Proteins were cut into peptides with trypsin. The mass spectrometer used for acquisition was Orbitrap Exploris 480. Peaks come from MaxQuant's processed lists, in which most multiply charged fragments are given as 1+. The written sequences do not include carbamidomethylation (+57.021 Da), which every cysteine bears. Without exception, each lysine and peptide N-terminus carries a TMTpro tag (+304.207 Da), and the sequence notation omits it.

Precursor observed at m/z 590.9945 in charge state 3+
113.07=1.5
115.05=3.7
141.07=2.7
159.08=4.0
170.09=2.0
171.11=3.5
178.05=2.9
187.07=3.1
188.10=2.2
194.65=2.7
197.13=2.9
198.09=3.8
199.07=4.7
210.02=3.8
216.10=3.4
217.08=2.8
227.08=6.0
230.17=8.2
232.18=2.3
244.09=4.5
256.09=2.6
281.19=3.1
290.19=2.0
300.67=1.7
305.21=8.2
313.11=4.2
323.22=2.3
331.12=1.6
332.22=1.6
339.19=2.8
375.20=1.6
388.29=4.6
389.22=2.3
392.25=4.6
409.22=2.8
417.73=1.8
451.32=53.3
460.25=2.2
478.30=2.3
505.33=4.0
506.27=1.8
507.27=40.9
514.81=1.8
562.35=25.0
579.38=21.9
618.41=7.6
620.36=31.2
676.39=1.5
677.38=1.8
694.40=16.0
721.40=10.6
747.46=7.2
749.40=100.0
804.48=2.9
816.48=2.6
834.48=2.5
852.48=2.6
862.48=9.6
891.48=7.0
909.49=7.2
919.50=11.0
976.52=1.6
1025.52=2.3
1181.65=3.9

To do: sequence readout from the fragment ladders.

Given a precursor m/z of 590.9945 and a charge of 3+, the neutral mass equals 1769.962 Da.

Series: y; read from: C-terminus; start: water plus a proton (19.018):
y1 451.32: +432.30 = K(+304.21)
y2 579.38: +128.06 = Q
y3 694.40: +115.02 = D
y5 852.48: +158.08 = possibly A + S, or G + T (order not shown)
y6 909.49: +57.01 = G
Beyond the last y ion, up to the whole peptide (MH+): 861.48 = an unresolved gap

Reading from the N-terminal end, the b series starts at a proton (1.007):
b1 392.25: +391.24 = S with the terminal +304.21
b2 507.27: +115.02 = D
b3 620.36: +113.09 = L/I
b4 749.40: +129.04 = E
b5 862.48: +113.08 = L/I
b6 919.50: +57.02 = G
b7 976.52: +57.02 = G

Given the precursor mass, the b ion at 976.52 and the y ion at 694.40 break bonds that are 101.06 apart: T

The peptide matched here is SDLELGGTDQK; its mass is calculated as 1769.966 Da. These steps cannot tell L from I.

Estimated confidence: 99%
Ions assigned: 115.05 = int. GG, 141.07 = int. GT-H2O, 159.08 = int. GT, 171.11 = int. LG, 198.09 = int. GGT-H2O, 199.07 = int. TD-H2O, 216.10 = int. GGT, 217.08 = int. TD, 244.09 = int. DQ, 290.19 = y2++, 305.21 = cleaved tag, 331.12 = int. GGTD, 339.19 = y3-NH3++, 389.22 = y4-H2O++, 392.25 = b1, 417.73 = y5-H2O++, 451.32 = y1, 507.27 = b2, 562.35 = y2-NH3, 579.38 = y2, 620.36 = b3, 676.39 = y3-H2O, 677.38 = y3-NH3, 694.40 = y3, 721.40 = a4, 749.40 = b4, 834.48 = a5, 852.48 = y5, 862.48 = b5, 891.48 = y6-H2O, 909.49 = y6, 919.50 = b6, 976.52 = b7